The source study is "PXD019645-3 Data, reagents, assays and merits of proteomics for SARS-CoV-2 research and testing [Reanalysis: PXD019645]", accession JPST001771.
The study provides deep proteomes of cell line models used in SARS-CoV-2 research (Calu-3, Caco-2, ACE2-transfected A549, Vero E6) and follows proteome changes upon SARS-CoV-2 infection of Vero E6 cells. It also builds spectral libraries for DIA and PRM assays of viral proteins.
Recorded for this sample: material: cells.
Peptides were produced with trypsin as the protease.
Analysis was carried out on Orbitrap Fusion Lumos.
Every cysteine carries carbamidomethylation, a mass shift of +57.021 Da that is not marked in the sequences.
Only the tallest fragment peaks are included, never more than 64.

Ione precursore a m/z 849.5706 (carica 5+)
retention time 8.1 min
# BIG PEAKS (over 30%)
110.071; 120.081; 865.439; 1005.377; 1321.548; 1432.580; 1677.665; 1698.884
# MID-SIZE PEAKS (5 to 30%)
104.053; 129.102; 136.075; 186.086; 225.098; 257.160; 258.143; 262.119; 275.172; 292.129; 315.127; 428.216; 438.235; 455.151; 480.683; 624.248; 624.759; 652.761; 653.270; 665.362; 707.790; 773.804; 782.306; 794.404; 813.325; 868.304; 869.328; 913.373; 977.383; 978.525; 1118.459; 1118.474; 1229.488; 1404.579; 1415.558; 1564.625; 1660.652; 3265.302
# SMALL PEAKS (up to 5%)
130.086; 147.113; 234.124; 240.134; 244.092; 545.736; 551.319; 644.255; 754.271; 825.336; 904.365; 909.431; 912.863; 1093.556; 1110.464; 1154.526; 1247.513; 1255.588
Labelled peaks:
- y1, 147.11
- y2, 275.17
- y3, 438.24
- y4, 551.32
- y5, 665.36
- y6, 794.40
- y7, 865.44
- y8, 978.53
- y9, 1093.56
- y15++, 909.43
- b2, 225.10
- b4, 455.15
- b7, 754.27
- b9, 1005.38
- b10, 1118.46
- b11, 1247.51
- b11++, 624.25
- b12++, 652.76
- b13, 1432.58
- b14++, 782.31
- b15, 1677.67
- b16++, 912.86
- y1-H2O, 129.10
- y1-NH3, 130.09
- y2-H2O, 257.16
- y2-NH3, 258.14
- b11-H2O, 1229.49
- b12-NH3++, 644.26
- b13-NH3, 1415.56
- b13-H2O++, 707.79
- b14-NH3++, 773.80
- b15-NH3, 1660.65
- b16-NH3++, 904.37
- a9, 977.38
- a13, 1404.58
- int. GQ, 186.09
- int. NF-CO, 234.12
- int. EN, 244.09
- int. NF, 262.12
- int. YQ, 292.13
- int. EGQ, 315.13
- int. LEGQ, 428.22
- M immonium, 104.05
- H immonium, 110.07
- F immonium, 120.08
- Y immonium, 136.08
- b16++ isotope, 913.37
Top candidate: HSDDNGQNHLEGQMNFNADSSQHKDENTDIAENLYQK (prob. 0.99)
Modifications: none
Chemical formula: C173H259N55O69S
Calculated monoisotopic mass: 4242.8169 Da
Mass error: -0.1 ppm
Cleavages seen: 21 of 36
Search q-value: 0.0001
Stretches of unproven order: H1-S2, N5-Q7, N8-H9, N17-Q22, H23-T28